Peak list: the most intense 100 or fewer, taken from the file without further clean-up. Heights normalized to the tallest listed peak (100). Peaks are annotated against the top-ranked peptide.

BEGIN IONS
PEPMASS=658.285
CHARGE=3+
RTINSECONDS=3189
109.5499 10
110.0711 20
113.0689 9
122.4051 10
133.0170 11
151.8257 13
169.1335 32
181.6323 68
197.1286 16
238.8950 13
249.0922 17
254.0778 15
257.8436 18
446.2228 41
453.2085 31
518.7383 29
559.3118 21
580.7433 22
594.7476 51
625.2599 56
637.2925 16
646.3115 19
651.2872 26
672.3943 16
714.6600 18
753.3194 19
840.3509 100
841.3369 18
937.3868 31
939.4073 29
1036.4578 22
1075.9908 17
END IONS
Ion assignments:
y3	453.2085
y5	625.2599
y6	753.3194
y7	840.3509
y8	939.4073
y9	1036.4578
y9^2+	518.7383
b2	249.0922
b8	937.3868
Best hit: M[Oxidation]TELETDTPVSQGDYDR 90%
Modifications: oxidation on M1
Calculated mass: 1971.8368 Da
Explained intensity: 40%
Cleavages seen: 7 of 16
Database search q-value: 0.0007
Neutral mass: 1971.833 Da
Peptide ends: one end was not made by the enzyme
Stretches of unproven order: M1-T2, E3-T8, G13-D14, Y15-R17

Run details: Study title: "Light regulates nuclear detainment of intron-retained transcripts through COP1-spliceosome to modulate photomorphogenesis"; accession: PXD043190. Source species: Arabidopsis thaliana. enzyme=trypsin. The peptide ions were fragmented by HCD; the mass spectrometer was Orbitrap Fusion.